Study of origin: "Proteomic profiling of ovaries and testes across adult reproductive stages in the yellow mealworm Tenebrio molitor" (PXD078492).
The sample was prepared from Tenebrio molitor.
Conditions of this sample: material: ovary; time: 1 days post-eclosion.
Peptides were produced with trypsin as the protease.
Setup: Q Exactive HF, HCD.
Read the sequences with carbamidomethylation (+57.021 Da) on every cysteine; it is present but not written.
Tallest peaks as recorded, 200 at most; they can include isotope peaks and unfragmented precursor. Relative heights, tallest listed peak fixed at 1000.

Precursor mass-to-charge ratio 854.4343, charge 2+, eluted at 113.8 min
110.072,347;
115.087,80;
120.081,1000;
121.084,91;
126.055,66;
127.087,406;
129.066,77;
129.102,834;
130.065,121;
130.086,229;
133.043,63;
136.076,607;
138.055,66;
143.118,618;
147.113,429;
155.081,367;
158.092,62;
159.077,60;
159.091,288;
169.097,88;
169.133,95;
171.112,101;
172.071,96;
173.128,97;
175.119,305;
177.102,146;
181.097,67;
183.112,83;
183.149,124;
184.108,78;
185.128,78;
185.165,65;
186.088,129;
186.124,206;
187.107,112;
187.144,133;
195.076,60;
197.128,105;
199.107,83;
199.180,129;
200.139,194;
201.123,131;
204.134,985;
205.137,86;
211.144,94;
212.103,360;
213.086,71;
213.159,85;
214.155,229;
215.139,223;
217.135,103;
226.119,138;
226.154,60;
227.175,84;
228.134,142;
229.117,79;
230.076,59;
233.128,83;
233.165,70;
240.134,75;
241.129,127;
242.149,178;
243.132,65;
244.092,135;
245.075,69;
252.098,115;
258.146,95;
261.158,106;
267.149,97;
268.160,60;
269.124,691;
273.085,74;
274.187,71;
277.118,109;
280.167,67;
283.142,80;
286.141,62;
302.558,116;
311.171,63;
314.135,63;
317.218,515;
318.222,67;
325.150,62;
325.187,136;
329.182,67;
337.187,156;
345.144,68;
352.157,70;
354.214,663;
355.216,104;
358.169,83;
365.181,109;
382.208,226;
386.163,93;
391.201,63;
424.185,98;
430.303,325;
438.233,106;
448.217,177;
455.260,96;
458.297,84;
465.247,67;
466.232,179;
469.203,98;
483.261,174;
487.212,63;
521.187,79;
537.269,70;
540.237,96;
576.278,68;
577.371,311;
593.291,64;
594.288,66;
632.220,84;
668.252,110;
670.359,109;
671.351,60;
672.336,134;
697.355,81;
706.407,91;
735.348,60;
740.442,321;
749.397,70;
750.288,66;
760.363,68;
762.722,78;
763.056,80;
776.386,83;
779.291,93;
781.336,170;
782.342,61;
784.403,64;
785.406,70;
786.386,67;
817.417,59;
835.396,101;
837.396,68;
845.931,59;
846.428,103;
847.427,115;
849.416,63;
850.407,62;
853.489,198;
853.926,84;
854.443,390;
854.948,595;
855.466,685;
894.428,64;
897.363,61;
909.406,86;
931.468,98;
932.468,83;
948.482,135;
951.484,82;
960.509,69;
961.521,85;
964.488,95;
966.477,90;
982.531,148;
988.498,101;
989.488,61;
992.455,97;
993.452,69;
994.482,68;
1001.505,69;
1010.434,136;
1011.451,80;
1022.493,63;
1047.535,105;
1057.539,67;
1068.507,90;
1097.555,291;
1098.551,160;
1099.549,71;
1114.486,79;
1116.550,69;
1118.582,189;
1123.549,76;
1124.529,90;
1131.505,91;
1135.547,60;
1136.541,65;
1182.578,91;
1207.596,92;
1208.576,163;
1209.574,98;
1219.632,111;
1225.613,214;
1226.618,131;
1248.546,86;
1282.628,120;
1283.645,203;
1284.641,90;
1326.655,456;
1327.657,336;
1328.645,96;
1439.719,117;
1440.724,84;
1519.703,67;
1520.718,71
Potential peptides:
* GPNLTQDEFEFLIGK - 99%
Modified residues: none | Calculated monoisotopic mass: 1706.8516 Da | Error: +1.5 ppm | Matched intensity: 39% | Backbone bonds with an ion: 12 of 14 | Protein's organism: Tenebrio molitor | Measured neutral mass: 1706.854 Da | Residues whose order the peaks leave open: G1-P2, E8-F9
Annotation:
m/z 120.081: immonium F
m/z 121.084: immonium F iso1
m/z 127.087: a2
m/z 129.102: y1-H2O
m/z 130.086: y1-NH3
m/z 147.113: y1
m/z 155.081: b2
m/z 186.124: y2-H2O
m/z 187.107: y2-NH3
m/z 204.134: y2
m/z 205.137: y2 iso1
m/z 241.129: a3
m/z 252.098: b3-NH3
m/z 269.124: b3
m/z 311.171: internal NLT-H2O
m/z 317.218: y3
m/z 318.222: y3 iso1
m/z 325.187: internal PNL
m/z 329.182: internal NLT
m/z 354.214: a4
m/z 355.216: a4 iso1
m/z 365.181: b4-NH3
m/z 382.208: b4
m/z 424.185: internal FEF
m/z 430.303: y4
m/z 455.260: a5
m/z 465.247: b5-H2O
m/z 466.232: b5-NH3
m/z 483.261: b5
m/z 521.187: internal DEFE
m/z 537.269: internal FEFL
m/z 577.371: y5
m/z 594.288: b6-NH3
m/z 706.407: y6
m/z 817.417: y14-NH3++
m/z 982.531: y8
m/z 1097.555: y9
m/z 1098.551: y9 iso1
m/z 1099.549: y9 iso2
m/z 1131.505: b10
m/z 1207.596: y10-H2O
m/z 1208.576: y10-NH3
m/z 1209.574: y10-NH3 iso1
m/z 1225.613: y10
m/z 1226.618: y10 iso1
m/z 1326.655: y11
m/z 1327.657: y11 iso1